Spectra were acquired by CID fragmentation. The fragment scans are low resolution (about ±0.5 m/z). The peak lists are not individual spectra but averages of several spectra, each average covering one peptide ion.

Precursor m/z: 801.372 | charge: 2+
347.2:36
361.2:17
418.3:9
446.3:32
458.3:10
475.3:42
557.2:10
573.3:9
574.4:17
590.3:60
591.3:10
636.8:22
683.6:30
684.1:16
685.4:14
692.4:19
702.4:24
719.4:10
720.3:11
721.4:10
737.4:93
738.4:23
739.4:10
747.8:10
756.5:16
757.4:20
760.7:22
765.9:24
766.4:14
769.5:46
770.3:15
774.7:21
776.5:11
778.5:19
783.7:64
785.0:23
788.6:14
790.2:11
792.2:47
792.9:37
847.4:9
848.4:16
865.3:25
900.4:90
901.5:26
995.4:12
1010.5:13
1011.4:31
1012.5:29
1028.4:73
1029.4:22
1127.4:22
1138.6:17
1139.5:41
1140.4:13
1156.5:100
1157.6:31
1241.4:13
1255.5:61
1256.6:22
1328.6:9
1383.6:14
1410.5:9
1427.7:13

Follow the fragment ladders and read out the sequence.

For the precursor at m/z 801.372 in charge state 2+, the neutral mass is 1600.729 Da.

y ladder (C-terminus first), start = water + proton (19.018):
y 361.2: +342.2 = a gap that may be R + W (this step gives no order)
y 475.3: +114.1 = N
y 590.3: +115.0 = D
y 737.4: +147.1 = F
y 900.4: +163.0 = Y
y 1028.4: +128.0 = K/Q
y 1156.5: +128.1 = K/Q
y 1255.5: +99.0 = V
y 1383.6: +128.1 = K/Q
Step from the last y ion to MH+: 218.1 = a gap that may be A + F, or A + M(+15.99), or C + D, or M + S (this step gives no order)

The b series is read from the N-terminus and starts from a proton (1.007):
b 347.2: +346.2 = a stretch that the mass alone does not identify
b 446.3: +99.1 = V
b 574.4: +128.1 = K/Q
b 702.4: +128.0 = K/Q
b 865.3: +162.9 = Y
b 1127.4: +262.1 = a gap that may be D + F, or D + M(+15.99), or M + M, or V + Y (this step gives no order)
b 1241.4: +114.0 = N
b 1328.6: +87.2 = S
b 1427.7: +99.1 = V
Subtract the last b ion from the whole peptide (MH+, less water): 156.0 = R

These singly charged ions give only part of the sequence: [218.1](K/Q)V(K/Q)(K/Q)YFDNSVR.

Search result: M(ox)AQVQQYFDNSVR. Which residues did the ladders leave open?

- M(ox)A: calculated 218.073, observed 218.1
The whole peptide comes to 1600.730 Da, against 1600.729 measured.

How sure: 99%
Ions assigned:
b3	347.2
y3	361.2
a4	418.3
b4	446.3
y4-NH3	458.3
y4	475.3
b5-NH3	557.2
y5-NH3	573.3
b5	574.4
y5	590.3
y5 iso1	591.3
b6-NH3	685.4
y11++	692.4
b6	702.4
y6	737.4
y6 iso1	738.4
p-H2O++	792.2
b7-H2O	847.4
b7-NH3	848.4
b7	865.3
y7	900.4
y7 iso1	901.5
b8-NH3	995.4
y8-H2O	1010.5
y8	1028.4
y8 iso1	1029.4
b9	1127.4
y9-NH3	1139.5
y9-NH3 iso1	1140.4
y9	1156.5
y9 iso1	1157.6
b10	1241.4
y10	1255.5
y10 iso1	1256.6
b11	1328.6
y11	1383.6
b12	1427.7